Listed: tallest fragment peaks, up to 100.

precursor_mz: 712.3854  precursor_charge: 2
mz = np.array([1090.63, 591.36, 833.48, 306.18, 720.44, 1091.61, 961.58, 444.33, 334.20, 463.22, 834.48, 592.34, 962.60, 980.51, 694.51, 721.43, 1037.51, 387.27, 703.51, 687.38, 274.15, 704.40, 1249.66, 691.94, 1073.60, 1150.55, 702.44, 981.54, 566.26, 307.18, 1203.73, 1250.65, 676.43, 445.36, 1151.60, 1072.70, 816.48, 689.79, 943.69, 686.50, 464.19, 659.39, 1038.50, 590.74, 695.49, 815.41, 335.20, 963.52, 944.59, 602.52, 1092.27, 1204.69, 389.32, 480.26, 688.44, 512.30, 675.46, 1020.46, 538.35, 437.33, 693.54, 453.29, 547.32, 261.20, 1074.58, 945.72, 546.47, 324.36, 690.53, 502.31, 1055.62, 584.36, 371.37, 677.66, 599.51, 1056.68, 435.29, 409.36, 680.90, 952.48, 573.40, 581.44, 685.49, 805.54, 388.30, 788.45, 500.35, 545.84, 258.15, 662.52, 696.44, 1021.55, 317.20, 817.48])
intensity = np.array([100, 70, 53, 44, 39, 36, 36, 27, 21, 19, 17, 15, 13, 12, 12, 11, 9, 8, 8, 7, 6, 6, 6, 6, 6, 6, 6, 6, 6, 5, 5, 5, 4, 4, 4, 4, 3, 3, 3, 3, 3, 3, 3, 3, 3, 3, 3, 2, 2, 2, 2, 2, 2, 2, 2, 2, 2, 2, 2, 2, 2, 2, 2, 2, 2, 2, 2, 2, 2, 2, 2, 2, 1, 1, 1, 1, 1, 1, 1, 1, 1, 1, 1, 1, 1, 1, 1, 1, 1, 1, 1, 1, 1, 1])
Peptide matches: {"(+57.02)-YLEQLEFGLVR": "likely, 80%"}
Measured neutral mass: 1422.756 Da
Labelled peaks: 1090.63 y9, 591.36 y5, 833.48 y7, 306.18 a2, 720.44 y6, 1091.61 y9 13C, 961.58 y8, 444.33 y4, 334.20 b2, 463.22 b3, 834.48 y7 13C, 592.34 y5 13C, 962.60 y8 13C, 980.51 b7, 721.43 y6 13C, 1037.51 b8, 387.27 y3, 687.38 b5-NH3, 274.15 y2, 1249.66 b10, 1073.60 y9-NH3, 1150.55 b9, 702.44 y6-H2O, 981.54 b7 13C, 1203.73 y10, 1250.65 b10 13C, 676.43 a5, 1151.60 b9 13C, 1072.70 y9-H2O, 943.69 y8-H2O, 686.50 b5-H2O, 464.19 b3 13C, 1038.50 b8 13C, 602.52 y10++, 1204.69 y10 13C, 688.44 b5-NH3 13C, 1074.58 y9-NH3 13C, 388.30 y3 13C

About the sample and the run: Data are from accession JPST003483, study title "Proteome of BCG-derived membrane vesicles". The sample under study is from Mycobacterium tuberculosis variant bovis BCG. Sample details: strain: BCG; material: membrane vesicles; extract: SDS-PAGE in-gel tryptic digest. Protein cleavage by trypsin. Analysis was carried out on LTQ Orbitrap Velos Pro. Fragment masses are of low resolution, good to about 0.5 m/z.